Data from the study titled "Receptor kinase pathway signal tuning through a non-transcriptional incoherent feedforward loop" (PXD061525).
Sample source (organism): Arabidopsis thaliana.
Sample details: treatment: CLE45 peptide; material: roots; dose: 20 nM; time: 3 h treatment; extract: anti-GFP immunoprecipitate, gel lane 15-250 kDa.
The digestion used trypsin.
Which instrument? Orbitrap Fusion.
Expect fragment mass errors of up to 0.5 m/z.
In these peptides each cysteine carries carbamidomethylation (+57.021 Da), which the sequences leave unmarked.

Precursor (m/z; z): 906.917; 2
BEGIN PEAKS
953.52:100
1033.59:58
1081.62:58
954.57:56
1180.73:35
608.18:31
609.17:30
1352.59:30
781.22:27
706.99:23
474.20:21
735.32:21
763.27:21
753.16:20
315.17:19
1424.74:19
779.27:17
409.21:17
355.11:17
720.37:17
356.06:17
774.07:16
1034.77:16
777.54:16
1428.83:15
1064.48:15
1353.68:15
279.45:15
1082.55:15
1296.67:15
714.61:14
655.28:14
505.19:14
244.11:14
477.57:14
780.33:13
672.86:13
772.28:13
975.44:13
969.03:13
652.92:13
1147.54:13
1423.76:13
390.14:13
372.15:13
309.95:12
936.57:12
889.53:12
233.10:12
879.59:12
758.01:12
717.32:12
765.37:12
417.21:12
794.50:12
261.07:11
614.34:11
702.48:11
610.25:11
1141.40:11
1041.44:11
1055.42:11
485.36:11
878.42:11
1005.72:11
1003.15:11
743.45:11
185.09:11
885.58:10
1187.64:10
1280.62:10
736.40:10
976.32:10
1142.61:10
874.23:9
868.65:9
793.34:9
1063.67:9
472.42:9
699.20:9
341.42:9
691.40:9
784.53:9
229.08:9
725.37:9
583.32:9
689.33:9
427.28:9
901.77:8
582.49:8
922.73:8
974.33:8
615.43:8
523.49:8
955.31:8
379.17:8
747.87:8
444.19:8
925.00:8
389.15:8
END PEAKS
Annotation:
mz,ion
409.21,y3
655.28,y5
953.52,y8
1081.62,y9
1180.73,y10
1352.59,y12
1423.76,y13
261.07,b2
390.14,b3
725.37,y6-NH3
372.15,b3-H2O
233.10,a2
954.57,y8 isotope
1082.55,y9 isotope
1353.68,y12 isotope
Interpretation: EMEAGDVQPNSFVFSR, very strong
Formula: C78H117N21O27S
Calculated mass: 1811.8148 Da
Neutral mass: 1811.819 Da
Order taken from the database: E1-M2, G5-D6, P9-S11, F12-V13, F14-R16